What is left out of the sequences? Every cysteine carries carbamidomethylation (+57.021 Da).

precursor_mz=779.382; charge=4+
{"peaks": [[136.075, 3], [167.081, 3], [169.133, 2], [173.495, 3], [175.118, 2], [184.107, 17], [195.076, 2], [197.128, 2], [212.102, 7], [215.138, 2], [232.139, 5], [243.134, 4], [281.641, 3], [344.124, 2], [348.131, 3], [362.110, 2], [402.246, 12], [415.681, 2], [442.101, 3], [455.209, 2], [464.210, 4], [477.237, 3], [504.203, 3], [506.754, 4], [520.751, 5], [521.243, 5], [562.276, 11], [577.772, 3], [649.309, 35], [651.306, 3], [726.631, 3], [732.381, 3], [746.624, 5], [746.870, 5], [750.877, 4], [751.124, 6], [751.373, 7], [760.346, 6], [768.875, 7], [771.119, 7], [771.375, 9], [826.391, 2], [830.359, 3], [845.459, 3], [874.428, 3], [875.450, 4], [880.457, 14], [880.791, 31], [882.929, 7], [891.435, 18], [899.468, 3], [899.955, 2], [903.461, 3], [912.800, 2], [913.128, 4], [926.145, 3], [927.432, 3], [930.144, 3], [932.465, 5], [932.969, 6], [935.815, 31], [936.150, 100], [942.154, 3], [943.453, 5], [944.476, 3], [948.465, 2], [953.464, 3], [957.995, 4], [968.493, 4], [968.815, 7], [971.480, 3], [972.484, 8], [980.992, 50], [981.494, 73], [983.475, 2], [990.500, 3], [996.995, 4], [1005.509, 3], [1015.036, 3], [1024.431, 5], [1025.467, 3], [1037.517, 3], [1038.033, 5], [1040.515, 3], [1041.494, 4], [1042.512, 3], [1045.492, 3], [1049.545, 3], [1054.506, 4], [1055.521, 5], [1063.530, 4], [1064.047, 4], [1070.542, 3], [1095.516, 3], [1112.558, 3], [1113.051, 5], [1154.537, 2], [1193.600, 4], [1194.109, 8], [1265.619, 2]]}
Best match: NPPS[Phospho]PRPSQLPVLDRDSTSVLESCGLGR
Conf.: 80%
Not ruled out: NPPSPRPS[Phospho]QLPVLDRDSTSVLESCGLGR, probability 20%
Fragment annotation, taking the likeliest candidate: 175.118 = y1 +R | 232.139 = y2 +G | 402.246 = y4 +GL | 562.276 = y5 +C | 281.641 = y5^2+ | 649.309 = y6 +S | 891.435 = y8 +LE | 990.500 = y9 +V | 1265.619 = y12 +STS | 768.875 = y14^2+ +RD | 882.929 = y16^2+ +LD | 932.465 = y17^2+ +V | 980.992 = y18^2+ +P | 1037.517 = y19^2+ +L | 1193.600 = y22^2+ +PSQ | 880.457 = y24^3+ +PR | 968.493 = y26^3+ +PS[Phospho] | 750.877 = y27^4+ +P | 212.102 = b2 +NP | 1154.537 = b10 | 577.772 = b10^2+ | 732.381 = b13^2+ +PVL | 1112.558 = b20^2+ | 760.346 = y7-18 | 972.484 = y9-18 | 195.076 = b2-17 | 1024.431 = b9-17 | 1054.506 = b19-17^2+ | 184.107 = a2 | 169.133 = int. PV-28 | 197.128 = int. PV | 215.138 = int. LE-28 | 243.134 = int. LE | 362.110 = int. PPS[Phospho] | 751.124 = y27^4+ iso1 | 751.373 = y27^4+ iso2 | 880.791 = y24^3+ iso1 | 932.969 = y17^2+ iso1 | 968.815 = y26^3+ iso1 | 981.494 = y18^2+ iso1 | 1038.033 = y19^2+ iso1 | 1113.051 = b20^2+ iso1 | 1194.109 = y22^2+ iso1

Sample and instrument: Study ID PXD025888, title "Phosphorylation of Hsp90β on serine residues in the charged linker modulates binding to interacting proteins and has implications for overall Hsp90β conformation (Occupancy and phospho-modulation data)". Sample source (organism): Homo sapiens. MS/MS acquired on Orbitrap Fusion.